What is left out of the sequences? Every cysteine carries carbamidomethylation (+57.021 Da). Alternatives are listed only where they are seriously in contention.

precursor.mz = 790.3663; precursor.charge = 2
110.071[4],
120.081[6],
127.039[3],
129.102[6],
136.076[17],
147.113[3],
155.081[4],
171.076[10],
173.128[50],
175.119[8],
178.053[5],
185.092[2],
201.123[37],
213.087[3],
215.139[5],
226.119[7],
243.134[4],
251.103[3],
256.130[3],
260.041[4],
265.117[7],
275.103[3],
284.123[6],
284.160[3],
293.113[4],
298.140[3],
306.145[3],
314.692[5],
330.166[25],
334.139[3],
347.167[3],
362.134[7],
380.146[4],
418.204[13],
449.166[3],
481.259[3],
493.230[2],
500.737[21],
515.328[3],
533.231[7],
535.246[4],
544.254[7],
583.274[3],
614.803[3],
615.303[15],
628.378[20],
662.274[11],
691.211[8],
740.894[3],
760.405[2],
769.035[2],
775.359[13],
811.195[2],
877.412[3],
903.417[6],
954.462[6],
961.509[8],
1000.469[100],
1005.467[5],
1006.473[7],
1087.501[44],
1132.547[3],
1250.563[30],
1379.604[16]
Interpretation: SIEYSPQLEDAGS[Formyl]R
Confidence: 90%
Close rivals: none close
Calculated mass: 1578.7162 Da; Precursor error: +1.2 ppm; Backbone bonds with an ion: 11 of 13; Protein: Basement membrane-specific heparan sulfate proteoglycan core protein (HSPG2, P98160)
Annotation:
136.076 → imm. Y
173.128 → a2
175.119 → y1
185.092 → internal-SP
201.123 → b2
215.139 → internal-IE-CO
226.119 → internal-PQ
243.134 → internal-IE
251.103 → internal-YS
265.117 → internal-EY-CO
275.103 → internal-EY-H2O
293.113 → internal-EY
330.166 → b3
347.167 → y3
362.134 → internal-EYS-H2O
380.146 → internal-EYS
418.204 → y4
493.230 → b4
500.737 → y9++
533.231 → y5
535.246 → y10-H2O++
544.254 → y10++
583.274 → internal-PQLED
662.274 → y6
775.359 → y7
903.417 → y8
1000.469 → y9
1087.501 → y10
1250.563 → y11
1379.604 → y12

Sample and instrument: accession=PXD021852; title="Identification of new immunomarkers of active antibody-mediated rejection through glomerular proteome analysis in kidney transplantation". Species: Homo sapiens. The protease here was trypsin. Instrument used: Orbitrap Fusion Lumos.